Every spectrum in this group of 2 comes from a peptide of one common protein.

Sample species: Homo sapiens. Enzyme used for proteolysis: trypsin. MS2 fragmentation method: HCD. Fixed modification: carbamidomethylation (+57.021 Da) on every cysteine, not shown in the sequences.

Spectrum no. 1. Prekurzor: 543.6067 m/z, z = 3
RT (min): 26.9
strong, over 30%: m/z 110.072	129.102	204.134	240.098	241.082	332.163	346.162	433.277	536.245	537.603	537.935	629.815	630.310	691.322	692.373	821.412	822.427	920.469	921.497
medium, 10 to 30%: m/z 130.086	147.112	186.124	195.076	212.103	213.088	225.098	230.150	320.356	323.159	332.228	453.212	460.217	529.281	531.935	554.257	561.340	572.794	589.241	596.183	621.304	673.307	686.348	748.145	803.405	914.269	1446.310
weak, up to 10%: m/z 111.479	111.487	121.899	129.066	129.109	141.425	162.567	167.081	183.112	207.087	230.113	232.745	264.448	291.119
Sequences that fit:
  QEINSHVEMQTKGK (confident)
Fragment ions: y1 at 147.112 | y2 at 204.134 | y3 at 332.228 | y4 at 433.277 | y5 at 561.340 | y6 at 692.373 | y7 at 821.412 | y8 at 920.469 | y9 2+ at 529.281 | y10 2+ at 572.794 | y11 2+ at 629.815 | y12 2+ at 686.348 | y1-H2O at 129.102 | y1-NH3 at 130.086 | y2-H2O at 186.124 | y7-H2O at 803.405 | y11-NH3 2+ at 621.304 | b2-H2O at 240.098 | b2-NH3 at 241.082 | b5-H2O at 554.257 | b6-H2O at 691.322 | b6-H2O 2+ at 346.162 | b8-H2O 2+ at 460.217 | a2 at 230.113 | prec-H2O 3+ at 537.603 | prec-NH3 3+ at 537.935 | internal SH-H2O at 207.087 | internal SH at 225.098 | internal TK at 230.150 | internal SHVE at 453.212 | imm(H) at 110.072

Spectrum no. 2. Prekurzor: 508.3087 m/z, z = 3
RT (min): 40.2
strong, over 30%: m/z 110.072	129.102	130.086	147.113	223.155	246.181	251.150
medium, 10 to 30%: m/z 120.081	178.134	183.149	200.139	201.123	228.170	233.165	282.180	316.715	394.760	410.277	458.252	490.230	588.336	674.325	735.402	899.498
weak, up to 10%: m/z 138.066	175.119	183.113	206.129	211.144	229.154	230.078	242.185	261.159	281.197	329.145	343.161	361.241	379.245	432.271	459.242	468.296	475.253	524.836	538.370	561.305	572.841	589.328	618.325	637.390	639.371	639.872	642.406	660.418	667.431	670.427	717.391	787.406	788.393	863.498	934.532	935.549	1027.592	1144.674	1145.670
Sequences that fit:
  HLKPLAKFLNDVK (confident)
Fragment ions: y1 at 147.113 | y2 at 246.181 | y4 at 475.253 | y5 at 588.336 | y6 at 735.402 | y7 at 863.498 | y8 at 934.532 | y10 at 1144.674 | y10 2+ at 572.841 | b2 at 251.150 | b3 at 379.245 | b6 at 660.418 | b7 2+ at 394.760 | b8 2+ at 468.296 | b9 2+ at 524.836 | b11 2+ at 639.371 | y1-H2O at 129.102 | y1-NH3 at 130.086 | y2-H2O at 228.170 | y2-NH3 at 229.154 | y6-H2O at 717.391 | b6-H2O at 642.406 | a2 at 223.155 | internal PL-CO at 183.149 | internal AK at 200.139 | internal PL at 211.144 | internal ND at 230.078 | internal FL-CO at 233.165 | internal LK at 242.185 | internal FL at 261.159 | internal PLA at 282.180 | internal NDV at 329.145 | internal LND at 343.161 | internal KPLA at 410.277 | internal FLND at 490.230 | internal PLAKFL at 670.427 | imm(H) at 110.072 | imm(F) at 120.081 | b11 2+ isotope at 639.872 | y10 isotope at 1145.670

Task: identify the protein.
Thyroxine-binding globulin (SERPINA7, P05543).

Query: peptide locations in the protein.
HLKPLAKFLNDVK (139-151), QEINSHVEMQTKGK (171-184).

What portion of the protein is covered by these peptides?
Covered: 27 of 415 residues = 7%.